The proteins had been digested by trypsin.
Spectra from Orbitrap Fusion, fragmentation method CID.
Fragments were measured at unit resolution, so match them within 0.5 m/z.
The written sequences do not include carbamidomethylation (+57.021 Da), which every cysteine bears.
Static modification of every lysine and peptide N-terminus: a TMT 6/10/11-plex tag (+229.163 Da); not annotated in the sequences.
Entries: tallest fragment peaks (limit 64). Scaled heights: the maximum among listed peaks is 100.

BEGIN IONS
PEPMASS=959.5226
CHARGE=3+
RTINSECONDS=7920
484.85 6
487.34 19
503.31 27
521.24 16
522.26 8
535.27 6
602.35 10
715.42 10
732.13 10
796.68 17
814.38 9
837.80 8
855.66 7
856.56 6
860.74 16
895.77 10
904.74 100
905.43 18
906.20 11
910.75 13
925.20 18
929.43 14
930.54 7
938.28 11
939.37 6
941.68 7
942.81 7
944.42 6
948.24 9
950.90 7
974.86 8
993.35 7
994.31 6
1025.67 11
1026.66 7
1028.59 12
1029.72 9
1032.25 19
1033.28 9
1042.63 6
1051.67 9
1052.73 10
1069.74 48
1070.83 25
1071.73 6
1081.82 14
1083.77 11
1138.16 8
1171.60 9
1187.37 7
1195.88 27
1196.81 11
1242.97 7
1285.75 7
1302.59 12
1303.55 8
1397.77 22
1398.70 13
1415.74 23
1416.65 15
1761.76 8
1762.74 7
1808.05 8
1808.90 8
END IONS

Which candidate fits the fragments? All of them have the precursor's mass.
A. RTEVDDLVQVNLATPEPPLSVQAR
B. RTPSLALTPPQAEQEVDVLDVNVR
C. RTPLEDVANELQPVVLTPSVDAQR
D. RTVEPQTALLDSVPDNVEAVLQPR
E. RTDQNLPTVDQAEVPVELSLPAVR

B
Tally of matched b and y ions: 7 for A, 23 for B, 6 for C, 8 for D and 5 for E.

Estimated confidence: 90%
Marked peaks: 602.35 (y5) | 715.42 (y6) | 814.38 (y7) | 929.43 (y8) | 1028.59 (y9) | 1285.75 (y11) | 1808.05 (y16) | 904.74 (y16^2) | 855.66 (b6) | 484.85 (b7^2) | 1069.74 (b8) | 535.27 (b8^2) | 732.13 (b12^2) | 796.68 (b13^2) | 860.74 (b14^2) | 925.20 (b15^2) | 974.86 (b16^2) | 1032.25 (b17^2) | 1081.82 (b18^2) | 1302.59 (b22^2) | 1051.67 (b8-H2O) | 1052.73 (b8-NH3) | 487.34 (y4 or b2) | 1138.16 (b19^2 or y21-H2O^2) | 1195.88 (y22^2 or b20^2) | 930.54 (y8+i) | 1029.72 (y9+i) | 1070.83 (b8+i) | 1808.90 (y16+i)